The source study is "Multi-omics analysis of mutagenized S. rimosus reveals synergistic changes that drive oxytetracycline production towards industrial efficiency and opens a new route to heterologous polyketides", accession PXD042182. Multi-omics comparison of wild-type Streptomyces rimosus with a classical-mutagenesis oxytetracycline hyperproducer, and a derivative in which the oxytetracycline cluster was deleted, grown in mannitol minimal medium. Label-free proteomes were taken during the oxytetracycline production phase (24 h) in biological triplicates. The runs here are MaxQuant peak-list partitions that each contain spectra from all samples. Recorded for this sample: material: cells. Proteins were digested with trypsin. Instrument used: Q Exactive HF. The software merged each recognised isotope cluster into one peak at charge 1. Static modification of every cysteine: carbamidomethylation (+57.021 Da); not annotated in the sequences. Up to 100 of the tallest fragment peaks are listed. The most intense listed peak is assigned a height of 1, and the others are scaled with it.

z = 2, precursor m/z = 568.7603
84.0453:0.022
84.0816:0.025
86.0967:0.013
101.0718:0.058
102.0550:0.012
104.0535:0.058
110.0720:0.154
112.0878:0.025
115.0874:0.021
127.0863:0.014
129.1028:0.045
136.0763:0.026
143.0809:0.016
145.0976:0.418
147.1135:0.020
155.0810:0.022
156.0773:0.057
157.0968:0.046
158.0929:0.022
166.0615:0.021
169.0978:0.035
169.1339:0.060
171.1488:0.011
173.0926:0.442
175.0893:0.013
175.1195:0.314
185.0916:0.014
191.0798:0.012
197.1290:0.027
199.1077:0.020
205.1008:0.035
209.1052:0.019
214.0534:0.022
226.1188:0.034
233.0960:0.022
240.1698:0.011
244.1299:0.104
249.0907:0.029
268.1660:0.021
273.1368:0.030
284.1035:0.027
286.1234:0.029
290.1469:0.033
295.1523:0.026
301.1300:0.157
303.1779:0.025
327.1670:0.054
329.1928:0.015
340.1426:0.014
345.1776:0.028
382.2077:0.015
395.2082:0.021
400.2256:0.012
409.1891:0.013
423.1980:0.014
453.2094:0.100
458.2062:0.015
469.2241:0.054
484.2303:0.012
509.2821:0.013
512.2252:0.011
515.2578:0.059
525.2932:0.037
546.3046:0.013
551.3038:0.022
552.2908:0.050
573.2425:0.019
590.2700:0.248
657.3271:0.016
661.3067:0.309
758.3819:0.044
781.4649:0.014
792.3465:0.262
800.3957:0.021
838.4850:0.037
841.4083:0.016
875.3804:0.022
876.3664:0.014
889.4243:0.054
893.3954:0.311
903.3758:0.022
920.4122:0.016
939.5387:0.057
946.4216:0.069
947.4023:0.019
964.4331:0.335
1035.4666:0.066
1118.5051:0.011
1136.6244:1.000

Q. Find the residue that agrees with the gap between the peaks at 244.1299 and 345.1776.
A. Observed 101.0477, residue mass 101.0477, matched to threonine (T).

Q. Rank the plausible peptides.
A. TAATMAHYDR (0.99)

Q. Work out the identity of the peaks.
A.
175.1195 → y1
290.1469 → y2
453.2094 → y3
590.2700 → y4
661.3067 → y5
792.3465 → y6
893.3954 → y7
964.4331 → y8
1035.4666 → y9
173.0926 → b2
244.1299 → b3
345.1776 → b4
158.0929 → y1-NH3
573.2425 → y4-NH3
875.3804 → y7-H2O
876.3664 → y7-NH3
946.4216 → y8-H2O
947.4023 → y8-NH3
155.0810 → b2-H2O
226.1188 → b3-H2O
327.1670 → b4-H2O
458.2062 → b5-H2O
145.0976 → a2
115.0874 → int AA-CO
143.0809 → int AA
205.1008 → int TM-CO
209.1052 → int AH
233.0960 → int TM
273.1368 → int HY-CO
301.1300 → int HY
340.1426 → int MAH
104.0535 → immonium M
110.0720 → immonium H
112.0878 → immonium R-NH3
136.0763 → immonium Y

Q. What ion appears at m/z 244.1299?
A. The annotation at m/z 244.1299 is b3, which stands for the first 3 residues (TAA), charge 1+.

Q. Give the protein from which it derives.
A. phospholipase C (plcN2, A0ABY3YY99), residues 154 to 163.